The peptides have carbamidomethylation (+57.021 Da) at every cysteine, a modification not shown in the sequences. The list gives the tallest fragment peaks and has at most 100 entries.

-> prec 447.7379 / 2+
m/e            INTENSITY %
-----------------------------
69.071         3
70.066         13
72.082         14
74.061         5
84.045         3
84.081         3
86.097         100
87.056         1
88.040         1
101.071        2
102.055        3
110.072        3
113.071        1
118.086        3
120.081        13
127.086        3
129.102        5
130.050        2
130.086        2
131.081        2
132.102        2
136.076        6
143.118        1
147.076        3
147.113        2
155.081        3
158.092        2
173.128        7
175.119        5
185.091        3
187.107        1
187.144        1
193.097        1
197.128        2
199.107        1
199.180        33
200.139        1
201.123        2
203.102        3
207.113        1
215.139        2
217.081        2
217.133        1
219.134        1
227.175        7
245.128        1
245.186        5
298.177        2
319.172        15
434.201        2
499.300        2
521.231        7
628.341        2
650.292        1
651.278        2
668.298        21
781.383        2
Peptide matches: {"IIFSDGSR": 0.99}
Share of listed intensity explained: 62% | Cleavages seen: 6 of 7 | Taxon: Danio rerio | Neutral mass: 893.461 Da | Residues the ladder does not order: G6-S7
Fragment assignments:
86.097	imm L/I
88.040	imm D
120.081	imm F
158.092	y1-NH3
175.119	y1
199.180	a2
227.175	b2
319.172	y3
434.201	y4
521.231	y5
650.292	y6-H2O
651.278	y6-NH3
668.298	y6
781.383	y7

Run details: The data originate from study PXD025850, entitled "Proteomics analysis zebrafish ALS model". The sample is from Danio rerio. The sample: material: whole larvae; time: 6 days post fertilization. The digestion used trypsin. Data acquired on Q Exactive.